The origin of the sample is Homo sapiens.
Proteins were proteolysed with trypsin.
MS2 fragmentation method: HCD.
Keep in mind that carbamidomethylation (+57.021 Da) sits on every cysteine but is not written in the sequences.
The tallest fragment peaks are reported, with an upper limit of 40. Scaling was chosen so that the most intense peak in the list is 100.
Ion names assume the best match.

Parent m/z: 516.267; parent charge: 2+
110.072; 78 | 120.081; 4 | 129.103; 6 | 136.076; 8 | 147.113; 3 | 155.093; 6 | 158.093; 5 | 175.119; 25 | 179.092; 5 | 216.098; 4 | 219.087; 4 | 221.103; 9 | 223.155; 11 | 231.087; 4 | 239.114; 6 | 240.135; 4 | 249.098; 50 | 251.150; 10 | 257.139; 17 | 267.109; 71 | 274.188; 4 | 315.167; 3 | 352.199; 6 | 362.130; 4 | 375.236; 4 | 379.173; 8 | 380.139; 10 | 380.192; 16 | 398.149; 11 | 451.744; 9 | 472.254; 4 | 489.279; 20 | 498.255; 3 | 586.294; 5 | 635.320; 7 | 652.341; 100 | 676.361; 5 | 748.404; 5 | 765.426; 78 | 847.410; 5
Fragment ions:
immonium H 110.072
immonium Y 136.076
y1-NH3 158.093
y1 175.119
internal NT 216.098
internal HL-CO 223.155
a2 239.114
b2-H2O 249.098
internal HL 251.150
b2 267.109
y2 274.188
internal NTV 315.167
a3 352.199
y3 375.236
b3 380.192
y7++ 451.744
y4-NH3 472.254
y4 489.279
y5-NH3 635.320
y5 652.341
y6-NH3 748.404
y6 765.426
Peptide: [+42.0106]-SHLYNTVR
ID confidence: confident
Modifications: acetylation on the N-terminus
Chemical formula: C45H70N14O14
Calculated monoisotopic mass: 1030.5196 Da
Bond coverage: 7 of 7
Order not shown by the fragments: none